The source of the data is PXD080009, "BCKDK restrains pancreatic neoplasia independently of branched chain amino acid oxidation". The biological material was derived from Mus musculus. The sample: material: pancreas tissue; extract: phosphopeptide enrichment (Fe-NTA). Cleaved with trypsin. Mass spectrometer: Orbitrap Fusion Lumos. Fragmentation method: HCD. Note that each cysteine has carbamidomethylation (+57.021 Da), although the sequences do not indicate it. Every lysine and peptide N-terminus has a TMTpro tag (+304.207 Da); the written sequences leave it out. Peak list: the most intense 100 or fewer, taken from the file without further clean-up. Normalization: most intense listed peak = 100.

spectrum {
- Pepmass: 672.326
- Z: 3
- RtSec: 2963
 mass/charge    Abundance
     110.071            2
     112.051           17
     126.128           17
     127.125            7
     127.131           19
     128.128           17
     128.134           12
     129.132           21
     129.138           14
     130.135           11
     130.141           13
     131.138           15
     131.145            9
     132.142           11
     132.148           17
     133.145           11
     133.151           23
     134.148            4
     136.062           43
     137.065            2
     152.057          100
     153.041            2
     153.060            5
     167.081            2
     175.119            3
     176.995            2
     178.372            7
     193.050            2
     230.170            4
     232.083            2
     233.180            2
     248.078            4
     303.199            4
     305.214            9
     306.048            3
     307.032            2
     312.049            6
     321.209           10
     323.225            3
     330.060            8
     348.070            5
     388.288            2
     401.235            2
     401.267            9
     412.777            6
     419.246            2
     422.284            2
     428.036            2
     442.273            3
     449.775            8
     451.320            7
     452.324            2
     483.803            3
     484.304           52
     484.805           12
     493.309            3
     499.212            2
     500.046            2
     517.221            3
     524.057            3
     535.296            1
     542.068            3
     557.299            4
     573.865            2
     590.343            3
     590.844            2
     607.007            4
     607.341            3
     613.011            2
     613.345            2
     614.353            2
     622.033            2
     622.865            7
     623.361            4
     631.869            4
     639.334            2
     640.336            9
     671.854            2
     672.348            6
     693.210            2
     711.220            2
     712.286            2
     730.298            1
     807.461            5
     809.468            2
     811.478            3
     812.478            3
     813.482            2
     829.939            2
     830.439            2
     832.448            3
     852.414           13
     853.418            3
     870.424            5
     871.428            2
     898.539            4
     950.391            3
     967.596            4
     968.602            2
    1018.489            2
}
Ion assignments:
m/z 451.320: y1
m/z 401.267: y4^2
m/z 639.334: y8^2
m/z 442.273: b1
m/z 557.299: b2
m/z 950.391: b5
m/z 967.596: y6-H3PO4
m/z 484.304: y6-H3PO4^2
m/z 590.343: y8-H3PO4^2
m/z 640.336: b3-H3PO4
m/z 852.414: b5-H3PO4
m/z 110.071: immonium H
m/z 305.214: intact tag
m/z 126.128: reporter ion
m/z 127.125: reporter ion
m/z 127.131: reporter ion
m/z 128.128: reporter ion
m/z 128.134: reporter ion
m/z 129.132: reporter ion
m/z 129.138: reporter ion
m/z 130.135: reporter ion
m/z 130.141: reporter ion
m/z 131.138: reporter ion
m/z 131.145: reporter ion
m/z 132.142: reporter ion
m/z 132.148: reporter ion
m/z 133.145: reporter ion
m/z 133.151: reporter ion
m/z 134.148: reporter ion
m/z 452.324: y1 13C
m/z 484.805: y6-H3PO4^2 13C
m/z 590.844: y8-H3PO4^2 13C
m/z 853.418: b5-H3PO4 13C
m/z 968.602: y6-H3PO4 13C
Hits: {"HDT(+79.97)PDPS(+79.97)PPRK": "secure"}
Modifications: phosphorylation on T3 and phosphorylation on S7
Calculated mass: 2013.9572 Da
Share of listed intensity explained: 50%
From protein: BUD13 homolog (Bud13, Q8R149)
Protein's organism: Mus musculus
Measured neutral mass: 2013.956 Da